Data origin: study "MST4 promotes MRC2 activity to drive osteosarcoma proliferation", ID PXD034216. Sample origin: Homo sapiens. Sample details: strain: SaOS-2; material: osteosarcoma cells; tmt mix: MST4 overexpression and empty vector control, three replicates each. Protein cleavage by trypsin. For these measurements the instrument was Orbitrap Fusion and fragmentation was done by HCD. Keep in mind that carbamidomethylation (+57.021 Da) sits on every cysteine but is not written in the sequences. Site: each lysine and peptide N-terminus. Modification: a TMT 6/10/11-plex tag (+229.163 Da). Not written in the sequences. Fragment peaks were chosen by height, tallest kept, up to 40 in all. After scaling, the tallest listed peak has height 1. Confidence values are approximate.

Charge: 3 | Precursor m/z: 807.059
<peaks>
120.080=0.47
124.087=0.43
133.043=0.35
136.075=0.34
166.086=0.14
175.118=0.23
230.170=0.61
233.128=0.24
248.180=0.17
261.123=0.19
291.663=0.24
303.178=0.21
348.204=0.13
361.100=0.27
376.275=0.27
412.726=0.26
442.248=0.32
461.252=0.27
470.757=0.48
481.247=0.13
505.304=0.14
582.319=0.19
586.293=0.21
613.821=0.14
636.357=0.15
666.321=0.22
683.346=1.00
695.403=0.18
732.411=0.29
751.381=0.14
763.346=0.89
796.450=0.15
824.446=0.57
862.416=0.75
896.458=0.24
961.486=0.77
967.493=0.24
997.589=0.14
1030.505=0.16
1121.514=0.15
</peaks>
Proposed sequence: EMSADVVCMSLANVPPGEQR (firm)
Mods: only the fixed ones
Cleavages seen: 10 of 19
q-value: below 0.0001
Organism: Homo sapiens
Assignments:
y1+ +R: 175.118
y2+ +Q: 303.178
y5+ +PGE: 586.293
y6+ +P: 683.346
y8+ +NV: 896.458
y9+ +A: 967.493
b5+: 763.346
b6+ +V: 862.416
b7+ +V: 961.486
b8+ +C: 1121.514
y6-NH3+: 666.321
C(cam) immonium: 133.043
tag ion: 230.170